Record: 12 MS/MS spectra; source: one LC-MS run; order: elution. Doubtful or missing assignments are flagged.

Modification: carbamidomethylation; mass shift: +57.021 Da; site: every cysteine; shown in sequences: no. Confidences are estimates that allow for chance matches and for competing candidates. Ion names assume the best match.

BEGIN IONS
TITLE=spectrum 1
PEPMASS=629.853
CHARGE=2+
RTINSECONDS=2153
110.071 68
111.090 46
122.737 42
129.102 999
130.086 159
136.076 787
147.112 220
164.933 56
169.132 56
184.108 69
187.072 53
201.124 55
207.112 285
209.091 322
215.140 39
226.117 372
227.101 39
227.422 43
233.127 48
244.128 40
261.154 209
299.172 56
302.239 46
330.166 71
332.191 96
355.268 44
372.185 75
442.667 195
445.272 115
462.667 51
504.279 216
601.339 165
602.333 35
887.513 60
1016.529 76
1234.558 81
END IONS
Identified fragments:
| m/z | ion |
|---|---|
| 147.112 | y1 +K |
| 261.154 | y2 +N |
| 332.191 | y3 +A |
| 445.272 | y4 +L |
| 887.513 | y8 |
| 372.185 | b3 +NKE |
| 129.102 | y1-H2O |
| 130.086 | y1-NH3 |
| 244.128 | y2-NH3 |
| 226.117 | b2-NH3 |
| 299.172 | int LAN |
| 330.166 | int ESI |
Call: NKESIEILANK (prob. 95%)
PTMs: none
Formula: C54H95N15O19
Stretches of unproven order: N1-E3, S4-I7

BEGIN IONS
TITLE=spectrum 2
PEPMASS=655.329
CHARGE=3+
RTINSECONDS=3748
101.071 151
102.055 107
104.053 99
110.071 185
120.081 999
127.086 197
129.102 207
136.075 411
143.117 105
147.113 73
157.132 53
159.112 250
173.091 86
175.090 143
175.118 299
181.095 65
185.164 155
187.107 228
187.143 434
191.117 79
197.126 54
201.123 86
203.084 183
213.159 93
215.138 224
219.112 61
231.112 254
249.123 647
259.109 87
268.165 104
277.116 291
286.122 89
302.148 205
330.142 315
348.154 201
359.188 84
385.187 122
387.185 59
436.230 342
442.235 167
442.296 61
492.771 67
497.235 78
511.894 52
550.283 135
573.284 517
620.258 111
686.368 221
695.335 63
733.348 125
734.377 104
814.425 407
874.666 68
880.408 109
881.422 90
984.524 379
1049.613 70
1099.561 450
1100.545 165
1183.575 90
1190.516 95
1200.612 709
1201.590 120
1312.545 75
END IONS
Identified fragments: none made
Call: no confident match

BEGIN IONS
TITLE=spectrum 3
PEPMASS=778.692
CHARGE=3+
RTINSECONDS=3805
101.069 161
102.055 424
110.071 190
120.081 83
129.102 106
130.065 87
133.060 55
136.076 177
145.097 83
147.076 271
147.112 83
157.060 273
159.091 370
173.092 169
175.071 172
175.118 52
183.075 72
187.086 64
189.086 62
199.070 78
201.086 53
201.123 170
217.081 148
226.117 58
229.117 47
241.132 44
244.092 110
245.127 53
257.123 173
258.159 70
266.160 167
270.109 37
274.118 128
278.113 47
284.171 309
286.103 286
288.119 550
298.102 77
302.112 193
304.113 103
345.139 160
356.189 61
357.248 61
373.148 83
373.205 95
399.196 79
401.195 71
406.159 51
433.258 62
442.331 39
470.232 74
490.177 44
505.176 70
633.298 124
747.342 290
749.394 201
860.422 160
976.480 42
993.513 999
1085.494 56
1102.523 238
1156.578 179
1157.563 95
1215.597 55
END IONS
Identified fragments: none made
Call: unidentified

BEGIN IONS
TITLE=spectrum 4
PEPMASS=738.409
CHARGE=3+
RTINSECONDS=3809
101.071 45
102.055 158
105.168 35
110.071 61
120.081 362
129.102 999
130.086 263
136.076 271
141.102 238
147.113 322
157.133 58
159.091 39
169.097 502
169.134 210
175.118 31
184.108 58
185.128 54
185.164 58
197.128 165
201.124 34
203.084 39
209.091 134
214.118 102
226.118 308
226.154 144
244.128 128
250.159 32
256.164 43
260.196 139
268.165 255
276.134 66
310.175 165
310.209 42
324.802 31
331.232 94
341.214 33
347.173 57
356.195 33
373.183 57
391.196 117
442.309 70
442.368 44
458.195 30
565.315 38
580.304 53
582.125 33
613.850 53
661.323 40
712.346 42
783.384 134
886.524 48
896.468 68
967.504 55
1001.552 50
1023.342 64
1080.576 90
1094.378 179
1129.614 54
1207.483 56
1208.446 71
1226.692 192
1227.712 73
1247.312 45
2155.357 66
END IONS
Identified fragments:
| m/z | ion |
|---|---|
| 147.113 | y1 +K |
| 260.196 | y2 +L |
| 331.232 | y3 +A |
| 886.524 | y8 |
| 1001.552 | y9 +D |
| 1226.692 | y11 +PK |
| 613.850 | y11++ |
| 244.128 | b2 +DK |
| 391.196 | b3 +F |
| 661.323 | b6 +QAA |
| 129.102 | y1-H2O |
| 130.086 | y1-NH3 |
| 226.118 | b2-H2O |
| 373.183 | b3-H2O |
| 256.164 | int ALA |
| 347.173 | int FQA |
| 712.346 | int PKDELE |
| 101.071 | immonium Q |
| 102.055 | immonium E |
| 120.081 | immonium F |
Call: DKFQAAVNLPKDELEALALK (prob. 90%)
PTMs: none
Formula: C100H165N25O31
Stretches of unproven order: D1-K2, Q4-A6, V7-L9, P10-K11, E13-L17

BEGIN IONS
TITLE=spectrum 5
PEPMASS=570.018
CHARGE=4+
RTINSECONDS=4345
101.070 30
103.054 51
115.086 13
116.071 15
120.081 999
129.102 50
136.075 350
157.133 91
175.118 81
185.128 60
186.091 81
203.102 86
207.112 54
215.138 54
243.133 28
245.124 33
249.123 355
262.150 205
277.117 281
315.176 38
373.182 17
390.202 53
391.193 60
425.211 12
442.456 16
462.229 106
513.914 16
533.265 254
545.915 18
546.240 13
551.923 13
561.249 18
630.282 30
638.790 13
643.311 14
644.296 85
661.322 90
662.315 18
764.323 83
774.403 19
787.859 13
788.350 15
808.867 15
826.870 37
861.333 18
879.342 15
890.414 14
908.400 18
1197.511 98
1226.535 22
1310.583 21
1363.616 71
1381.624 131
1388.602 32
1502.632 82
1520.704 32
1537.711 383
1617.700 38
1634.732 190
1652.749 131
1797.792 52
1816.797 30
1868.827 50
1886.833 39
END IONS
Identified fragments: none made
Call: unidentified

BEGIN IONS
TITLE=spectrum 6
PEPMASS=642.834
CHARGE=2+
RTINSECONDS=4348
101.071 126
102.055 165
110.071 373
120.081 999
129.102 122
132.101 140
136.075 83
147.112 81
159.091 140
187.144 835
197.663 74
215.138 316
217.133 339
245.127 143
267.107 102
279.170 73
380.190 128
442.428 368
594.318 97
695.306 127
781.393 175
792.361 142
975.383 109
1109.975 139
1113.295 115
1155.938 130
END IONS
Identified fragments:
| m/z | ion |
|---|---|
| 132.101 | y1 +I |
| 279.170 | y2 +F |
| 215.138 | b2 +TL |
| 594.318 | b5 +IEH |
| 187.144 | a2 |
| 217.133 | int PF-CO |
| 245.127 | int PF |
| 267.107 | int EH |
| 380.190 | int IEH |
| 102.055 | immonium E |
| 110.071 | immonium H |
| 120.081 | immonium F |
| 159.091 | immonium W |
Call: TLIEHWEPFI (prob. 55%); alternatively none of these (prob. 45%)

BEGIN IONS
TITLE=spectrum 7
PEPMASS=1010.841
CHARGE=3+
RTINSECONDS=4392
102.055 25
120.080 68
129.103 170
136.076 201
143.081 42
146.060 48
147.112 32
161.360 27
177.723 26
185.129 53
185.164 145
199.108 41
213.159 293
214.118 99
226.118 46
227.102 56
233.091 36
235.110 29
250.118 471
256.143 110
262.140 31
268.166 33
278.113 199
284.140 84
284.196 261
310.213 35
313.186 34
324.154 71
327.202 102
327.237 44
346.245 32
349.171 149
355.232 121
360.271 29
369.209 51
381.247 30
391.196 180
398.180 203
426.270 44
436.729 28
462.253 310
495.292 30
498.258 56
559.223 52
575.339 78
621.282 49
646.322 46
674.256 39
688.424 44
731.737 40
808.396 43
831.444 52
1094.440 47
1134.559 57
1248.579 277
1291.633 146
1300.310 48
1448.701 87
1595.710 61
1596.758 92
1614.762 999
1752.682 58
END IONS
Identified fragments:
| m/z | ion |
|---|---|
| 147.112 | y1 +K |
| 346.245 | y3 +AK |
| 831.444 | y7 |
| 1291.633 | y11 |
| 646.322 | y11++ |
| 1614.762 | y14 +PPE |
| 278.113 | b2 +NY |
| 391.196 | b3 +L |
| 621.282 | b5 +ET |
| 129.103 | y1-H2O |
| 1596.758 | y14-H2O |
| 250.118 | a2 |
| 324.154 | int PPE |
| 398.180 | int PWN |
| 102.055 | immonium E |
| 136.076 | immonium Y |
Call: NYLETALTLPWNPPEPEAYNIEEAKK (prob. 90%)
PTMs: none
Formula: C139H208N32O44
Stretches of unproven order: N1-Y2, E4-T5, A6-N12, P13-E15, P16-Y19, N20-E23, A24-K25
Apparently also in the isolation window: VLAAAFSIDNTDDLILSDK (2+), giving b2 213.159, y2 262.140, b3 284.196, y3 349.171, b4 355.232, b5 426.270, y4 462.253, y5 575.339, y6 688.424, y11 1248.579, y13 1448.701

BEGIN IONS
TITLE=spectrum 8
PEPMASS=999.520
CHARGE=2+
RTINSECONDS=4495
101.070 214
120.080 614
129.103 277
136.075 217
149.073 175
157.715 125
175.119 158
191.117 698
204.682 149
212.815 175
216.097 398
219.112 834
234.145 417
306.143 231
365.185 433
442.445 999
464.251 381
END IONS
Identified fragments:
| m/z | ion |
|---|---|
| 234.145 | y2 +SK |
| 365.185 | y3 +M |
| 464.251 | y4 +V |
| 219.112 | b2 +AF |
| 306.143 | b3 +S |
| 129.103 | y1-H2O |
| 191.117 | a2 |
| 216.097 | int SQ |
| 101.070 | immonium Q |
| 120.080 | immonium F |
| 136.075 | immonium Y |
Call: AFSQVNEQVIAAYLVMSK (prob. 65%); alternatively none of these (prob. 35%)

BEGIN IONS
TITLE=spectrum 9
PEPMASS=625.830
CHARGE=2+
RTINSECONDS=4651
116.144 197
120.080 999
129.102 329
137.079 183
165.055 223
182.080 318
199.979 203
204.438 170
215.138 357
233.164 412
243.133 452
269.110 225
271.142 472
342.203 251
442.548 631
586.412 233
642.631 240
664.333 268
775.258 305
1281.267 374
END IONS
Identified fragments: none made
Call: no peptide assigned

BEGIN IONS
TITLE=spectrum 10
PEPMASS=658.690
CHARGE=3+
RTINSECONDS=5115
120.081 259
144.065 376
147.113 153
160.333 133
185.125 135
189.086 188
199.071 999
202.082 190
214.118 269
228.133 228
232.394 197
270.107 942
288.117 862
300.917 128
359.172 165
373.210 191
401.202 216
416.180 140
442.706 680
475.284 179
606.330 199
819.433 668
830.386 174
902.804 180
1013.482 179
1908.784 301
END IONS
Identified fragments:
| m/z | ion |
|---|---|
| 147.113 | y1 +K |
| 475.284 | y4 +NLT |
| 606.330 | y5 +M |
| 819.433 | y7 +NV |
| 288.117 | b3 +DTA |
| 401.202 | b4 +I |
| 199.071 | b2-H2O |
| 270.107 | b3-H2O |
| 189.086 | a2 |
| 202.082 | int NS |
| 214.118 | int VN |
| 228.133 | int IN |
| 359.172 | int MNL |
Call: DTAIVNSDILINVMNLTK (prob. 90%)
PTMs: none
Formula: C85H148N22O29S
Stretches of unproven order: D1-A3, V5-I11, N12-V13, N15-T17

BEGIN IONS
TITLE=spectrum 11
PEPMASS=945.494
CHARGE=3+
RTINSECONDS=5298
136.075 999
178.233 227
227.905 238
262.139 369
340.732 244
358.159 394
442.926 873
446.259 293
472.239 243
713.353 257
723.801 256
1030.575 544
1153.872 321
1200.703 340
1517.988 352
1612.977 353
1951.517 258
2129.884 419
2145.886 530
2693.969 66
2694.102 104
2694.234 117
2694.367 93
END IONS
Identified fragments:
| m/z | ion |
|---|---|
| 262.139 | y2 +DK |
| 446.259 | y4 +LA |
| 1030.575 | y10 |
| 358.159 | b3 +IED |
| 136.075 | immonium Y |
Call: IEDAAAAAESLLGTSYAGIGTEALILADK (prob. 60%); alternatively none of these (prob. 40%)

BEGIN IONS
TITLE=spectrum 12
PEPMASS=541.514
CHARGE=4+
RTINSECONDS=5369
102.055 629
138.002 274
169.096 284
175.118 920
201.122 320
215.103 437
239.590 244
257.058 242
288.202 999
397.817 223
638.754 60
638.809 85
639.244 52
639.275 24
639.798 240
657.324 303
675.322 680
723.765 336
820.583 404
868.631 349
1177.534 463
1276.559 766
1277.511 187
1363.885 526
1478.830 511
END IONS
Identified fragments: none made
Call: none found

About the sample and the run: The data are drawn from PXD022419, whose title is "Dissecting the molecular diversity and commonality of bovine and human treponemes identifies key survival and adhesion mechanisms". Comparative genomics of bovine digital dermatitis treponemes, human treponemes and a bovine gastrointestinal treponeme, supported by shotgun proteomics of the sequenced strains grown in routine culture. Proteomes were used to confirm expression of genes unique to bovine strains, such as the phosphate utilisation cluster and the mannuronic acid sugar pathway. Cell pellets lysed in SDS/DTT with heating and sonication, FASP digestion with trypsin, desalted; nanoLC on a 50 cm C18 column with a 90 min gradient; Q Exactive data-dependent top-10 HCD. Sample conditions: material: cell pellet. Proteins were digested with trypsin. Instrument of acquisition: Q Exactive.